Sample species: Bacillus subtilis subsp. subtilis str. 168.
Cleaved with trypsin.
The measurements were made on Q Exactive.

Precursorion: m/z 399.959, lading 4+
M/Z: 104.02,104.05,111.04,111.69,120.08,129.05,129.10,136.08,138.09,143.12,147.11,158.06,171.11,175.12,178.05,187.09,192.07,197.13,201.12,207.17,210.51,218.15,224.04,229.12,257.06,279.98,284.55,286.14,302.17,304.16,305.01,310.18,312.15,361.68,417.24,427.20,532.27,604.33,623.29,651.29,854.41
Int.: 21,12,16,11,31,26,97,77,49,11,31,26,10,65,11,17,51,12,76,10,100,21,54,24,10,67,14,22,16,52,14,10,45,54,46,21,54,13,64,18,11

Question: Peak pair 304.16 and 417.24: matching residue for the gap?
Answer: Peak-to-peak difference 113.08; matches leucine or isoleucine (L/I), residue mass 113.08.

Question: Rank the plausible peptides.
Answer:
* ERAEHVMLVDLER (0.99)

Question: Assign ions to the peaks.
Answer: y1+ (175.12); b5+ (623.29); b6++ (361.68); y4+ (532.27); y2+ (304.16); y3+ (417.24); b5++ (312.15); b7++ (427.20); imm M (104.05)

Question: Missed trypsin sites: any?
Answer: 1, C-terminal to R2.